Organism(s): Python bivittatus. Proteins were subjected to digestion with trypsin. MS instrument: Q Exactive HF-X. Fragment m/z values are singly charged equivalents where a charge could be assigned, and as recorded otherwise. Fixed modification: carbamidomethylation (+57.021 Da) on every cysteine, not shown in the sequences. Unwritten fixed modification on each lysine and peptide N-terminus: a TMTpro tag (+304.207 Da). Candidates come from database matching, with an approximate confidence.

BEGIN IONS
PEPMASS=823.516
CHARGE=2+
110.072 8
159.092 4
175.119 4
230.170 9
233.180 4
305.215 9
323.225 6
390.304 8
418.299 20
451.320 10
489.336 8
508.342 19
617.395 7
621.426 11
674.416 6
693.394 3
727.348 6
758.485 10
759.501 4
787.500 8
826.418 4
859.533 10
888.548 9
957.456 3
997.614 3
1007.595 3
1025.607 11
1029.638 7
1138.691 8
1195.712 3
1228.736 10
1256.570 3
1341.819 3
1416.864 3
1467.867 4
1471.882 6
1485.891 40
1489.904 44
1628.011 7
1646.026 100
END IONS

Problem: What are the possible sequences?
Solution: LAQGLTHLGK [high]

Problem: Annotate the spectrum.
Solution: immonium H 110.072, whole tag 305.215, a1 390.304, b1 418.299, y1 451.320, b2 489.336, y2 508.342, b3 617.395, y3 621.426, b4 674.416, y4 758.485, a5 759.501, b5 787.500, y5 859.533, b6 888.548, a7 997.614, b7-H2O 1007.595, b7 1025.607, y7 1029.638, b8 1138.691, b9 1195.712, y9 1228.736, parent 1646.026

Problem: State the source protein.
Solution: 26S proteasome non-ATPase regulatory subunit 2 (PSMD2, A0A9F2R136), residues 707 to 716.